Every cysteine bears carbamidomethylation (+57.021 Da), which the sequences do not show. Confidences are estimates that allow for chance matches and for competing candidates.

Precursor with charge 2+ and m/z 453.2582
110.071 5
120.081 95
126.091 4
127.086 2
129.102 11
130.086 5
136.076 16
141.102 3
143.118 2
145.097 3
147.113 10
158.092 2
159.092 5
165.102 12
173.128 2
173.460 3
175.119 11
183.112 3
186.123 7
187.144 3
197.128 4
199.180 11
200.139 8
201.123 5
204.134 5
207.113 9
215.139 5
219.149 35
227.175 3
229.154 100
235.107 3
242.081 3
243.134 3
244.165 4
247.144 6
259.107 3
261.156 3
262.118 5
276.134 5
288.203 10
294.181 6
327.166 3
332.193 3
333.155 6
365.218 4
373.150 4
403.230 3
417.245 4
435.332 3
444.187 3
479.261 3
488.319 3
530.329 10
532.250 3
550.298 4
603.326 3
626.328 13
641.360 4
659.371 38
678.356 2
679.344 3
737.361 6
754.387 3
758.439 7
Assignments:
175.119 y1+
288.203 y2+
417.245 y3+
530.329 y4+
659.371 y5+
758.439 y6+
247.144 b2+
158.092 y1-NH3+
641.360 y5-H2O+
219.149 a2+
120.081 imm F
Peptide call: FVELELR
How sure: confident
Modified residues: none
Calculated mass: 904.5018 Da
Precursor mass error: +0.0 ppm
Cleavages seen: 6 of 6

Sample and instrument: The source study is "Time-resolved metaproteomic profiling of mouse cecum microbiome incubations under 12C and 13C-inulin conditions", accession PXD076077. Cleaved with trypsin. Mass spectrometer Orbitrap Fusion, fragmentation HCD.